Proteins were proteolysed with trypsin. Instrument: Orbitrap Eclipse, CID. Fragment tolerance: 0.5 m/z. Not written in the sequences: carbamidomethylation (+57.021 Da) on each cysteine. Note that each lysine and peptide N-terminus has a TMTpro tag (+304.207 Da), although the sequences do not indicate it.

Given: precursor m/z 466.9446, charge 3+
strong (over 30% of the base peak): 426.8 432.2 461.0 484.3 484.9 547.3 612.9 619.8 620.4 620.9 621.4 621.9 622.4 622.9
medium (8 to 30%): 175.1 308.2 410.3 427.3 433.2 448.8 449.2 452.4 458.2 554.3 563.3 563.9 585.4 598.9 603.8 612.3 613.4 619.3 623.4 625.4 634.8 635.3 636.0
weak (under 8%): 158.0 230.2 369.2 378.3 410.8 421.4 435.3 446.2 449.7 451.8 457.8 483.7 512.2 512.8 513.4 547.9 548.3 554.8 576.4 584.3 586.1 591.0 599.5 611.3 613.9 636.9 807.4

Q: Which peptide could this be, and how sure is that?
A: KDDGTVR, very strong

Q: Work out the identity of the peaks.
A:
ion	m/z
b3++	484.3
y4	432.2
b2++	426.8
b6++	612.9
y5	547.3
precursor-H2O+++	461.0
b5++	563.3
y1	175.1
b6-H2O++	603.8
y4 isotope	433.2
b5-H2O++	554.3
b1++	369.2
b4++	512.8

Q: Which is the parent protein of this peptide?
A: Kinase protein (KY5_6289, A0A291QIF5), residues 415 to 421.

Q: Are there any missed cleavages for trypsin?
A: Missed after K1; count 1.